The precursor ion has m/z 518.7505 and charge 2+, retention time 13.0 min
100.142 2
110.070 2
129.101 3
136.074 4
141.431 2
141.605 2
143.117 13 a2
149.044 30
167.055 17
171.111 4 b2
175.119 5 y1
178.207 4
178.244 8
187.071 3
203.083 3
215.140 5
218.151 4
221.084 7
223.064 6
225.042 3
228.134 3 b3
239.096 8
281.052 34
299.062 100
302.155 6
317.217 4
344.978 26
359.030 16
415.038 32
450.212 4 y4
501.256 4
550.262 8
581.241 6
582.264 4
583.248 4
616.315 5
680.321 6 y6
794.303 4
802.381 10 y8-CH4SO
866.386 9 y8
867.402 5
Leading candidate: AVGEVMAM[Oxidation]GR
Certainty: 80%
Next best: AVGEVM[Oxidation]AMGR (5%)
The peaks do not settle the modification site.
Observed mass: 1035.486 Da

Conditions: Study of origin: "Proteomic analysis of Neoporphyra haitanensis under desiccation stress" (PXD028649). The sample analysed here came from Pyropia haitanensis. The sample: material: thalli; treatment: desiccation to 5% relative water content. Enzymatic digestion was performed using trypsin. Fragment spectra were generated by HCD and measured on Orbitrap Fusion Lumos.